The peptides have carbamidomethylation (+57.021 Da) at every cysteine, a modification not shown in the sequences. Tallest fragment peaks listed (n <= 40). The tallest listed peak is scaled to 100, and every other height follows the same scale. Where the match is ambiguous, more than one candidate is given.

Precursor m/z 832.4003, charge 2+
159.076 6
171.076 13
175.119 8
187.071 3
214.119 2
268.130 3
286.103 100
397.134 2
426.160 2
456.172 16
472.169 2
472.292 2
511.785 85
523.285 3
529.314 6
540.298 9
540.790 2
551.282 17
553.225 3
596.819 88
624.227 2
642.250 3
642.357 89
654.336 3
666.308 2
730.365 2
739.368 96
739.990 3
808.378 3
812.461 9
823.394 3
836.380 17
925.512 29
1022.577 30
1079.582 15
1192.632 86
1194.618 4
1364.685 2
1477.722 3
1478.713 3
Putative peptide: GEP[Oxidation]GDP[Oxidation]GPP[Oxidation]GLP[Oxidation]GPSIR
ID confidence: 0.90
Modifications: oxidation on P3, oxidation on P6, oxidation on P9 and oxidation on P12; Share of listed intensity explained: 94%; Bond coverage: 12 of 16; Neutral mass: 1662.786 Da
Matched peaks:
mz,ion
159.08,a2
171.08,internal-P[Oxidation]G
175.12,y1
187.07,b2
268.13,internal-P[Oxidation]GP
286.10,internal-P[Oxidation]GD
456.17,internal-P[Oxidation]GDP[Oxidation]G
472.17,b5
472.29,y4
511.79,y10^2
529.31,y5
540.30,y11^2
551.28,internal-P[Oxidation]GPP[Oxidation]GL
553.23,internal-P[Oxidation]GDP[Oxidation]GP
596.82,y12^2
624.23,b7-H2O
642.36,y6
654.34,y13^2
730.37,y15-H2O^2
739.37,y15^2
812.46,y8
823.39,p-H2O^2
925.51,y9
1022.58,y10
1079.58,y11
1192.63,y12
1364.69,y14
1477.72,y15
1478.71,y15 iso1

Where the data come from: Taxon: Canis lupus familiaris. Experimental condition: strain: MDCK; material: small extracellular vesicles (100,000 g pellet) from conditioned medium; medium: culture medium without fetal bovine serum. The protein sample was treated with trypsin for digestion. Instrument | Q Exactive.